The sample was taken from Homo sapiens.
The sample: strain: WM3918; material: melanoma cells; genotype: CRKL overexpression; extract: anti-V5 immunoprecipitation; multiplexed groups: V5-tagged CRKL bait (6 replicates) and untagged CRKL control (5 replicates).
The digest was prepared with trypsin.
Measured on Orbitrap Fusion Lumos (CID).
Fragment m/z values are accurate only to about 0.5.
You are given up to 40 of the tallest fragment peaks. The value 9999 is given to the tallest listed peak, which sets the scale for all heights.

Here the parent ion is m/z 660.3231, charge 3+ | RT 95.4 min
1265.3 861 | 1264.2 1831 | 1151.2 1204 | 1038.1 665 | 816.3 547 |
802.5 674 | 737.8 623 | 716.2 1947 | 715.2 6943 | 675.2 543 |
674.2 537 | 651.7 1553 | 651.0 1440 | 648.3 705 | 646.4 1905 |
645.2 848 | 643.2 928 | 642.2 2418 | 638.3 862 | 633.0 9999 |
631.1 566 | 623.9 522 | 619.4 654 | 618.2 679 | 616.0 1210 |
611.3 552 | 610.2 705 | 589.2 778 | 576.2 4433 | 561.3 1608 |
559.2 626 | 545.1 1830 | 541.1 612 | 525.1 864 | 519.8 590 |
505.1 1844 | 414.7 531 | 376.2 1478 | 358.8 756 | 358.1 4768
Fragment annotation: 376.2: y1 +K(tmt); 505.1: y2 +E; 618.2: y3 +L; 715.2: y4 +P; 414.7: y5++ +L; 651.0: b5; 1038.1: b8 +EEE; 519.8: b8++; 1151.2: b9 +L; 576.2: b9++; 1264.2: b10 +L; 737.8: b12++ +PL; 802.5: b13++ +E; 358.1: y1-H2O or y4++; 633.0: b10++ or b5-H2O; 716.2: y4 M+1; 1265.3: b10 M+1
Peptide call: (ac)-M(ox)ENM(ox)AEEELLPLEK(tmt), probability 0.99
Mods: acetylation on the N-terminus, oxidation on M1, oxidation on M4 and a TMT 6/10/11-plex tag on K14; Formula: C81[13C]4H140N17[15N]O31S2; Explained intensity: 65%; From protein: tRNA (guanine(27)-N(2))-dimethyltransferase (TRMT1L, Q7Z2T5); Taxon: Homo sapiens; Order not shown by the fragments: M1-A5